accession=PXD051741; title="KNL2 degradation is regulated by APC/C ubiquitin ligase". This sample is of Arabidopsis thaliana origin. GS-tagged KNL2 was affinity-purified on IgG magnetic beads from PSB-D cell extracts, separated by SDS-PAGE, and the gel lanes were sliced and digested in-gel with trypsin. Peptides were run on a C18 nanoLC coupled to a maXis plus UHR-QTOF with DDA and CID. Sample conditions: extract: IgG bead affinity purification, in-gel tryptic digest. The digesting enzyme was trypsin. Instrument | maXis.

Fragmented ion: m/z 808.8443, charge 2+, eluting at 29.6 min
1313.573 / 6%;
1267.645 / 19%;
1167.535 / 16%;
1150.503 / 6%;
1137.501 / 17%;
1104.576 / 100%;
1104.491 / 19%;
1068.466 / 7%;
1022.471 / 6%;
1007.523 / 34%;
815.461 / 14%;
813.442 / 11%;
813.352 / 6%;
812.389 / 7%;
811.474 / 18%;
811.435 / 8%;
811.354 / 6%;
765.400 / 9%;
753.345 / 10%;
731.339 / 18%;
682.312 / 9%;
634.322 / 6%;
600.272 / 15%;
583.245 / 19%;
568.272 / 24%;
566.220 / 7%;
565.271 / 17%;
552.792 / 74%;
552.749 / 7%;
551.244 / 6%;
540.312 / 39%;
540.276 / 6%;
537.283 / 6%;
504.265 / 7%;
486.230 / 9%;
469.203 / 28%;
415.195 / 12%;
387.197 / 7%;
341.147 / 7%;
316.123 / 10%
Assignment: SYFDPHEAYGDSTK
Est. probability: 0.60
Fragment ions: 1104.491 = y10, 552.749 = y10 2+